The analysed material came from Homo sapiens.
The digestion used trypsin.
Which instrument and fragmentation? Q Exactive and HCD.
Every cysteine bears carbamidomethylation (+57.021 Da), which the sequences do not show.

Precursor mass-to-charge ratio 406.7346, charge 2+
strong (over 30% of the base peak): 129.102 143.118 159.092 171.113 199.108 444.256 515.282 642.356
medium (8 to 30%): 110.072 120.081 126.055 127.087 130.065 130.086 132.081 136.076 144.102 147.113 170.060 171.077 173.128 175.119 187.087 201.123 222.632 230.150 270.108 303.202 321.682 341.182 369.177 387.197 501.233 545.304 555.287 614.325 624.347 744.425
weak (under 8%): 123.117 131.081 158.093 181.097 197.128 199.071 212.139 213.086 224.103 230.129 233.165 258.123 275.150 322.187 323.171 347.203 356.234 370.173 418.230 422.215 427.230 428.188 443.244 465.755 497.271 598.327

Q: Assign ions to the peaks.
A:
* 143.118 = a2
* 158.093 = y1-NH3
* 171.113 = b2
* 175.119 = y1
* 222.632 = y4++
* 321.682 = y6++
* 347.203 = y3
* 427.230 = y4-NH3
* 444.256 = y4
* 545.304 = y5
* 624.347 = y6-H2O
* 642.356 = y6

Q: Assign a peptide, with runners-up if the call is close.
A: GLPTPTAR
Estimated probability: 99%
Competing matches: none close
Likely co-fragmented peptide: ESAWTKPDGVK, charge 3, m/z 406.54; its peaks: y1 147.113, y3 303.202, y4 418.230, y5 515.282, y7 744.425